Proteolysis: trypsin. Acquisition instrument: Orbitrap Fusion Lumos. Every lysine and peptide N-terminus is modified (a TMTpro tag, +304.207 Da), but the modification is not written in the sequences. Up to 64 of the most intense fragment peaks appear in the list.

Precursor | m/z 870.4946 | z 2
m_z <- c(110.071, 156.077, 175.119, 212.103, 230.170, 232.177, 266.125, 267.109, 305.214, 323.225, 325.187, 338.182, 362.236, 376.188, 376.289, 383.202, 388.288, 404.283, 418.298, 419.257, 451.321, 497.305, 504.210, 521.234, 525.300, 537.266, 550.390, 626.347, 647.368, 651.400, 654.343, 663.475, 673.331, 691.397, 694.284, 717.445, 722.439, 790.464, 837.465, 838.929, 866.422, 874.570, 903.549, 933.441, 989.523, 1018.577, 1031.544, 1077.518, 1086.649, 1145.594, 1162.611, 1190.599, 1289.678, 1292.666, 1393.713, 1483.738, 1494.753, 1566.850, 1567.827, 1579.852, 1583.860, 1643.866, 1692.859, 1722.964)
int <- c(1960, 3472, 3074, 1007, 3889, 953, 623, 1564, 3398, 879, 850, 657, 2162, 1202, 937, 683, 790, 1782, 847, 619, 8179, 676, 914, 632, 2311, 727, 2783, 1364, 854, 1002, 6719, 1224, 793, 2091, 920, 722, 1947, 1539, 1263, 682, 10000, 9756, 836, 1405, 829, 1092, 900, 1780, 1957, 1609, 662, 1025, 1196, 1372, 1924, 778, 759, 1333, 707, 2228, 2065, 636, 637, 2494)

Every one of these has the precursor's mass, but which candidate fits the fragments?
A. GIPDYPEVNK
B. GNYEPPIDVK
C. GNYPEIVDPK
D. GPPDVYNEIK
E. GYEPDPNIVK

Choice E, GYEPDPNIVK. The matched b and y ions number 3 for A, 5 for B, 3 for C, 3 for D and 12 for E.

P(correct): 99%
Peak labels:
y1+: 451.321
y2+: 550.390
y3+: 663.475
y5+: 874.570
y7+: 1086.649
b1+: 362.236
b2+: 525.300
b3+: 654.343
b5+: 866.422
b7+: 1077.518
b8+: 1190.599
b9+: 1289.678
a2+: 497.305
a3+: 626.347
a8+: 1162.611
PN internal: 212.103
PNI internal: 325.187
PDPNI internal: 537.266
intact tag: 305.214